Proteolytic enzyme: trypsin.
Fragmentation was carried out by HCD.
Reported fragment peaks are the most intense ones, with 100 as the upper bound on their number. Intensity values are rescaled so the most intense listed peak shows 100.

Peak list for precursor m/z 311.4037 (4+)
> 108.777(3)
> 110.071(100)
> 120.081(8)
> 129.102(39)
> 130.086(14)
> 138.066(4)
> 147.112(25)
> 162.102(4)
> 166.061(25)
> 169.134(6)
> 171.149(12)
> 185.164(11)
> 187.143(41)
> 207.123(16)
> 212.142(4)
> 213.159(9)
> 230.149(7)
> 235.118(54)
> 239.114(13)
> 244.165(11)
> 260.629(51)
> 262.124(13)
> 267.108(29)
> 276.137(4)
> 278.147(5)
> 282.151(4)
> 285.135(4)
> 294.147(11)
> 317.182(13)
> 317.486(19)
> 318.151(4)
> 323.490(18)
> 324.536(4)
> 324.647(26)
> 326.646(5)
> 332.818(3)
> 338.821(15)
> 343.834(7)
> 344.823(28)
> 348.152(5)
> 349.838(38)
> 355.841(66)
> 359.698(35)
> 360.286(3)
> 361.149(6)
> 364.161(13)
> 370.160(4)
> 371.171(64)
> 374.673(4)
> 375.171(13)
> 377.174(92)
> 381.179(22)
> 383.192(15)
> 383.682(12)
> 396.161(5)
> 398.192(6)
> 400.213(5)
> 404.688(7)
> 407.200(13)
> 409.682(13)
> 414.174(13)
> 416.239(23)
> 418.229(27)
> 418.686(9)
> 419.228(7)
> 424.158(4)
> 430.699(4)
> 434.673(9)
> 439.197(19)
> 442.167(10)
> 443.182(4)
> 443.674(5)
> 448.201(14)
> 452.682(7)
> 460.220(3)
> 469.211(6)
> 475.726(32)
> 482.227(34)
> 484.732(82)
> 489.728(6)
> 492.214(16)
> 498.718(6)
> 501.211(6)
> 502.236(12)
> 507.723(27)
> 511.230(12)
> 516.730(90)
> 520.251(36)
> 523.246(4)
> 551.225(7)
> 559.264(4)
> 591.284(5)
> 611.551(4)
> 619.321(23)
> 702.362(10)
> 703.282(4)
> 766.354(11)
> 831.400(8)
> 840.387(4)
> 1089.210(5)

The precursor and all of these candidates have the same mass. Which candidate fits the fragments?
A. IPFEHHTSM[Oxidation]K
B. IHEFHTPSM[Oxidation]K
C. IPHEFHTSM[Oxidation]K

C
Ion types: b and y; matched: 7 for A, 5 for B and 10 for C.

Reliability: 0.99
Ion assignments:
- 110.071: imm H
- 120.081: imm F
- 129.102: y1-H2O
- 130.086: y1-NH3
- 147.112: y1
- 230.149: y2-CH4SO
- 276.137: y2-H2O
- 294.147: y2
- 317.182: y3-CH4SO
- 344.823: y8 3+
- 364.161: int PHE
- 374.673: y6-H2O 2+
- 375.171: y6-NH3 2+
- 377.174: y9 3+
- 381.179: y3
- 383.682: y6 2+
- 414.174: int HEF
- 418.229: y4-CH4SO
- 439.197: y7-H2O 2+
- 448.201: y7 2+
- 482.227: y4
- 484.732: y8-CH4SO 2+
- 507.723: y8-H2O 2+
- 511.230: int PHEF
- 516.730: y8 2+
- 766.354: y6
- 831.400: y7-CH4SO